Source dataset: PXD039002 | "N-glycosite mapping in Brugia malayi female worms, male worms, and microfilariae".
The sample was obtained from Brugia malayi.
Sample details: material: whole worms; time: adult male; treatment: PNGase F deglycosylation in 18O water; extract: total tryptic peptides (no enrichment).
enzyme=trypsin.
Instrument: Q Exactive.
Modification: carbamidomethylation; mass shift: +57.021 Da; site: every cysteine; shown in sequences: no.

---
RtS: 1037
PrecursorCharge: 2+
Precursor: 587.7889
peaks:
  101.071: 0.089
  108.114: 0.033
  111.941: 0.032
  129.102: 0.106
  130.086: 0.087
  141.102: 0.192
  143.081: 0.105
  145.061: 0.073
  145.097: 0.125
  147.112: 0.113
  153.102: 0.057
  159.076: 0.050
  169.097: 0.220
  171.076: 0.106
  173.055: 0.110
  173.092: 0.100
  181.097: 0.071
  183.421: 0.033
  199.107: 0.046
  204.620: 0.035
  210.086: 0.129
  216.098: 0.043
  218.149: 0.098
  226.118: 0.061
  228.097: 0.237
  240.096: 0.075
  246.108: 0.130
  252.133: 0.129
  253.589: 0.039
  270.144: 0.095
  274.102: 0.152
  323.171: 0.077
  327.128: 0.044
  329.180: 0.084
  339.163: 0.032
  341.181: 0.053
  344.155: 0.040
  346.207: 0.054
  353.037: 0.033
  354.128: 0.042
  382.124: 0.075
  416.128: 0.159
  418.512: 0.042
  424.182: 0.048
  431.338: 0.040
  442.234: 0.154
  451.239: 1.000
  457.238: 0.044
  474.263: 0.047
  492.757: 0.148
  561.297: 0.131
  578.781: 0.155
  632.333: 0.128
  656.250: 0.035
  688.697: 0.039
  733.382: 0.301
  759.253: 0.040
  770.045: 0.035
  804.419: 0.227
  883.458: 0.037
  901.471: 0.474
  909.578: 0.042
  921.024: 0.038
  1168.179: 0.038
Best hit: DGTPATASQQAK
Est. probability: 99%
Modified residues: none
Intensity explained: 75%
Cleavages seen: 10 of 11
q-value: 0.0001
Taxon: Brugia malayi
Precursor neutral mass: 1173.563 Da
Interpreted peaks: 451.239: y9++; 901.471: y9; 733.382: y7; 804.419: y8; 169.097: int. PA; 141.102: int. PA-CO; 578.781: p-H2O++; 442.234: y9-H2O++; 274.102: b3; 492.757: y10-H2O++; 561.297: y5; 246.108: a3; 252.133: int. TPA-H2O; 632.333: y6; 145.097: int. AT-CO; 147.112: y1; 173.055: b2; 129.102: y1-H2O; 173.092: int. AT; 218.149: y2; 270.144: int. TPA; 101.071: Imm-Q; 130.086: y1-NH3; 329.180: y3-NH3; 145.061: a2; 181.097: int. TP-H2O; 346.207: y3; 341.181: int. PATA; 159.076: int. GT; 424.182: b5-H2O; 474.263: y4; 199.107: int. TP; 457.238: y4-NH3; 216.098: int. SQ; 344.155: int. SQQ; 883.458: y9-H2O